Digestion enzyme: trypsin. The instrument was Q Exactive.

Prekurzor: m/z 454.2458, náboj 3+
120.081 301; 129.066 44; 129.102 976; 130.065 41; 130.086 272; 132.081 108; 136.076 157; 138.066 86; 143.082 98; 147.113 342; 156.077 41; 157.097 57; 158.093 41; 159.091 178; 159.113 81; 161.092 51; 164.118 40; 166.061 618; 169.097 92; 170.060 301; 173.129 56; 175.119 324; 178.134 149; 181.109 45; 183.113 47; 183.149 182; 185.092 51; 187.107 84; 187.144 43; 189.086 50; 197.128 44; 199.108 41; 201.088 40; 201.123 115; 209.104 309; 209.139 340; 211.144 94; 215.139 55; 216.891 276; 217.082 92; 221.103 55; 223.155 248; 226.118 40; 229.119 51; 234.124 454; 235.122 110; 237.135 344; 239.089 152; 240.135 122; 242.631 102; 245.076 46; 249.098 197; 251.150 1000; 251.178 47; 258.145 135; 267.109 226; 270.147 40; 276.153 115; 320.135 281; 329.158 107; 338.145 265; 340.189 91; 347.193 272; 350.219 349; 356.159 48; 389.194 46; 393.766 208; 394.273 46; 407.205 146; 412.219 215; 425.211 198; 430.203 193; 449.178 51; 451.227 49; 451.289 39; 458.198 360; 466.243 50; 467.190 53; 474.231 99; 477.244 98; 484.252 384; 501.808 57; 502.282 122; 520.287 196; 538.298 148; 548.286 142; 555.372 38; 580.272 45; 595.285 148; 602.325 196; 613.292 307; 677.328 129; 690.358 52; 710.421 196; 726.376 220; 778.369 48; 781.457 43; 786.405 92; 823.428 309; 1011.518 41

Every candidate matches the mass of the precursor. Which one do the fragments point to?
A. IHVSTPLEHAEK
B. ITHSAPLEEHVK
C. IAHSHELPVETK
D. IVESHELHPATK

Option: A; peptide: IHVSTPLEHAEK. Matches (b and y ions) = 13 for A, 2 for B, 1 for C and 1 for D.

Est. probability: 0.99
Peak assignments: [(147.113, "y(1)"), (276.153, "y(2)"), (347.193, "y(3)"), (484.252, "y(4)"), (242.631, "y(4)++"), (613.292, "y(5)"), (726.376, "y(6)"), (823.428, "y(7)"), (412.219, "y(7)++"), (1011.518, "y(9)"), (251.150, "b(2)"), (350.219, "b(3)"), (538.298, "b(5)"), (129.102, "y(1)-H2O"), (130.086, "y(1)-NH3"), (258.145, "y(2)-H2O"), (466.243, "y(4)-H2O"), (595.285, "y(5)-H2O"), (520.287, "b(5)-H2O"), (223.155, "a(2)"), (320.135, "int. EHA-H2O"), (338.145, "int. EHA"), (340.189, "int. PLE"), (425.211, "int. HVST"), (451.227, "int. LEHA"), (467.190, "int. EHAE"), (477.244, "int. PLEH"), (548.286, "int. PLEHA"), (677.328, "int. PLEHAE")]